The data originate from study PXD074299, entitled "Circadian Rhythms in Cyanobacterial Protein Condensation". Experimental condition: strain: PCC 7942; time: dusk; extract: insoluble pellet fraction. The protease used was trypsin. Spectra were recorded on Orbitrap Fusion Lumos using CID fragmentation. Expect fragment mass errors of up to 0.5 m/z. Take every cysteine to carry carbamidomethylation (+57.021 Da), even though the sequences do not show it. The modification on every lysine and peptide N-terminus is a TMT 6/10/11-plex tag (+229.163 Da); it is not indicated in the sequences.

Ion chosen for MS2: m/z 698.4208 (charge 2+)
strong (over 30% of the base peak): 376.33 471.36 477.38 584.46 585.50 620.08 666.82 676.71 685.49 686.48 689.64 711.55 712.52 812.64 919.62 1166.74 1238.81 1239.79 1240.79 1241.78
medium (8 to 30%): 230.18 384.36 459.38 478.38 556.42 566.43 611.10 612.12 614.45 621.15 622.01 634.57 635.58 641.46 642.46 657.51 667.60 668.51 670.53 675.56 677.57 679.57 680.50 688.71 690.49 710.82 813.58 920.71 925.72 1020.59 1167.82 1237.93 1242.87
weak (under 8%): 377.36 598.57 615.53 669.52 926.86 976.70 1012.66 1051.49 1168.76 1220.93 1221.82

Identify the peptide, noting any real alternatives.
PGSITPHTK (very high, 99%)

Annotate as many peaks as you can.
y1 = 376.33; y1+i = 377.36; b2 = 384.36; y2-H2O = 459.38; b3 = 471.36; y2 = 477.38; y2+i = 478.38; a4 = 556.42; b4-H2O = 566.43; b4 = 584.46; y3 = 614.45; y3+i = 615.53; a5 = 657.51; b5 = 685.49; b5+i = 686.48; prec-H2O²⁺ = 689.64; y4 = 711.55; y4+i = 712.52; y5 = 812.64; y5+i = 813.58; b7 = 919.62; b7+i = 920.71; y6 = 925.72; y6+i = 926.86; y7 = 1012.66; b8 = 1020.59

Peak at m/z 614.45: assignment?
The signal at m/z 614.45 corresponds to y3, namely the last 3 residues (HTK), charge 1+.

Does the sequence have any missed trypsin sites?
Zero missed sites.

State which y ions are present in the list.
y1, y2, y3, y4, y5, y6 and y7.